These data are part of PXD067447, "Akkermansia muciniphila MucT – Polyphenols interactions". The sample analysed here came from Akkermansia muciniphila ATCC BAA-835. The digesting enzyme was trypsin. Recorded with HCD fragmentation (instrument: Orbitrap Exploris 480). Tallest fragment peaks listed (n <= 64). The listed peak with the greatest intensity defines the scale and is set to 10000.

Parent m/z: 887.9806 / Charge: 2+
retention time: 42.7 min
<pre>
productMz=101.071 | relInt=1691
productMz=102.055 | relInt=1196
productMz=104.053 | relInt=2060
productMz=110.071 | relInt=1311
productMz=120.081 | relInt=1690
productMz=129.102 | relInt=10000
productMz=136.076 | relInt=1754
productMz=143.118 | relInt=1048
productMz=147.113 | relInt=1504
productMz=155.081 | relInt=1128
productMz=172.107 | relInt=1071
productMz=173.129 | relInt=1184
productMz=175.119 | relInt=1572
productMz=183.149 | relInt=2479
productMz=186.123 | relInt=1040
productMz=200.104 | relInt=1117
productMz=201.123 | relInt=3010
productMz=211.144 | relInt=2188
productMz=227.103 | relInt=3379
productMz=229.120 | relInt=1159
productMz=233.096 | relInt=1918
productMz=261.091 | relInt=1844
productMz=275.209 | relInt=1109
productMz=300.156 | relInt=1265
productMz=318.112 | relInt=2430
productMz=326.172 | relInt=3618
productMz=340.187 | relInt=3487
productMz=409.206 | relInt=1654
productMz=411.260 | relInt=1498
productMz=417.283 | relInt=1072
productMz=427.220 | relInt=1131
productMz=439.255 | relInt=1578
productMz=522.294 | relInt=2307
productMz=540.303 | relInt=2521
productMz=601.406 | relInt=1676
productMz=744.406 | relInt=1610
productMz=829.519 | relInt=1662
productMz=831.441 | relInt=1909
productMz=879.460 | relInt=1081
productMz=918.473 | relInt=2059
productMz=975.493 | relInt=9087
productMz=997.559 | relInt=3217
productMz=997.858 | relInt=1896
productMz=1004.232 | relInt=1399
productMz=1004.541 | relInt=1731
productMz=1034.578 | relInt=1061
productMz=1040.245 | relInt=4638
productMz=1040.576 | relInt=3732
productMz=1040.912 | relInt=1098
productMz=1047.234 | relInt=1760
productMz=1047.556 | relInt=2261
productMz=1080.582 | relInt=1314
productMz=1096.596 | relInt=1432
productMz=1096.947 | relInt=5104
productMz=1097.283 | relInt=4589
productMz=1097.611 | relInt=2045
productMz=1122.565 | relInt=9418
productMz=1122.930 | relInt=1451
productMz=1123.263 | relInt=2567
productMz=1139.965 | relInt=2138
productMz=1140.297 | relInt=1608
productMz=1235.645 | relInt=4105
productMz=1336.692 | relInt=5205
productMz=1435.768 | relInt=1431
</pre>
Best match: LPEVTLFGSSPELMVR
Certainty: 90%
PTMs: none; Elemental formula: C80H131N19O24S; Calculated monoisotopic mass: 1773.9335 Da; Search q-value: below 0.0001; Neutral mass: 1773.947 Da; Stretches of unproven order: L1-P2, P11-V15
Fragment assignments: immonium E at 102.055, immonium M at 104.053, immonium F at 120.081, y1 at 175.119, a2 at 183.149, b2 at 211.144, internal PEV at 326.172, b3 at 340.187, a4 at 411.260, internal PEVT at 427.220, b4 at 439.255, b5-H2O at 522.294, b5 at 540.303, y6 at 744.406, y7 at 831.441, precursor-NH3²⁺ at 879.460, y8 at 918.473, y9 at 975.493, y10 at 1122.565, y11 at 1235.645, y12 at 1336.692, y13 at 1435.768